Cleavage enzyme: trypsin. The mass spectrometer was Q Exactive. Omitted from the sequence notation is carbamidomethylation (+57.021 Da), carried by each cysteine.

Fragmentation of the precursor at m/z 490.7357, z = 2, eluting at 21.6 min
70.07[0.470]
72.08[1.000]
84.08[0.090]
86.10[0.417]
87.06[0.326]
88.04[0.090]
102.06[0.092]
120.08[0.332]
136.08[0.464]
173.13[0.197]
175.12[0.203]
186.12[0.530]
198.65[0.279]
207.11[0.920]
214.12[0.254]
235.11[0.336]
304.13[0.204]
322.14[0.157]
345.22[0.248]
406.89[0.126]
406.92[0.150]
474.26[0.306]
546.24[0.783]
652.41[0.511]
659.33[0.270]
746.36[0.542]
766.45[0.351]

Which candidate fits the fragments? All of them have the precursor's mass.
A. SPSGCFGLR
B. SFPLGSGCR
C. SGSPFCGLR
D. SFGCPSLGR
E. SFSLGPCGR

It's E: SFSLGPCGR.

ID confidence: 99%
Peak labels: imm(P) at 70.07; imm(L/I) at 86.10; imm(F) at 120.08; y1 at 175.12; a2 at 207.11; b2 at 235.11; b3-H2O at 304.13; b3 at 322.14; y5 at 546.24; y6 at 659.33; y7 at 746.36